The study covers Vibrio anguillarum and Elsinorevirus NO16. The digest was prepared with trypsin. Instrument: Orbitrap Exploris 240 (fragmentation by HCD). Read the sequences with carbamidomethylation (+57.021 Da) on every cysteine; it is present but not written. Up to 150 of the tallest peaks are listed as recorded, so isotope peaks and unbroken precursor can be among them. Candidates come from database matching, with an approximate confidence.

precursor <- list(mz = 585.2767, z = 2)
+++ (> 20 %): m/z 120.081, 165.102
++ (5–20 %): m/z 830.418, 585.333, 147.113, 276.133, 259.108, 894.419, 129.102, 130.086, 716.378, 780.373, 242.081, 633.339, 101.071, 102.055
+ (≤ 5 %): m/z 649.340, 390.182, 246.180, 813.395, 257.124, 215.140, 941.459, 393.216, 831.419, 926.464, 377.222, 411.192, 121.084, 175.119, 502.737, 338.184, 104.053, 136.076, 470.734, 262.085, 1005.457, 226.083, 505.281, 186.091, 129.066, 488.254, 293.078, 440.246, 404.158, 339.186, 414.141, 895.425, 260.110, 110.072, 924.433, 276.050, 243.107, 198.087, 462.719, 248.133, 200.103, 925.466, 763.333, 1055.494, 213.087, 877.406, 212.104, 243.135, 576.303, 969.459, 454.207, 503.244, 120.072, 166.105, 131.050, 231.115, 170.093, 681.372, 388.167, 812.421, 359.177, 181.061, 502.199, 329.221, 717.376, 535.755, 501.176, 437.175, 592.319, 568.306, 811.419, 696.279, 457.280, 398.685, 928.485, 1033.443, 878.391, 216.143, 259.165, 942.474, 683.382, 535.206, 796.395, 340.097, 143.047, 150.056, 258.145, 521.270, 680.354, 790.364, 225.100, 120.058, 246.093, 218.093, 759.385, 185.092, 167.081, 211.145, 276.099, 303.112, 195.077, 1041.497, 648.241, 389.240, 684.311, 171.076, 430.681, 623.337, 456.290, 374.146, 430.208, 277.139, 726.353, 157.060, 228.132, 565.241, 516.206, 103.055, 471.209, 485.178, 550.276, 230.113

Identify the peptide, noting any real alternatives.
* FQNM[+15.9949]GAQMVK, probability 0.95

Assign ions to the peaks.
  101.071 Imm-Q
  104.053 Imm-M
  120.081 Imm-F
  121.084 Imm-F isotope
  129.066 internal-GA
  129.102 y(1)-H2O+
  130.086 y(1)-NH3+
  147.113 y(1)+
  200.103 internal-AQ
  231.115 internal-MV
  243.107 internal-QN
  246.180 y(2)+
  257.124 internal-GAQ
  259.108 b(2)-NH3+
  260.110 b(2)-NH3+ isotope
  262.085 internal-NM[+15.9949]
  276.099 internal-M[+15.9949]GA
  276.133 b(2)+
  277.139 b(2)+ isotope
  359.177 internal-QMV
  377.222 y(3)+
  388.167 internal-GAQM
  390.182 b(3)+
  404.158 internal-M[+15.9949]GAQ
  488.254 y(4)-NH3+
  505.281 y(4)+
  633.339 y(6)+
  648.241 b(6)-NH3+
  716.378 y(7)-CH4SO+
  717.376 y(7)-CH4SO+ isotope
  780.373 y(7)+
  830.418 y(8)-CH4SO+
  831.419 y(8)-CH4SO+ isotope
  894.419 y(8)+
  895.425 y(8)+ isotope
  1005.457 y(9)-NH3+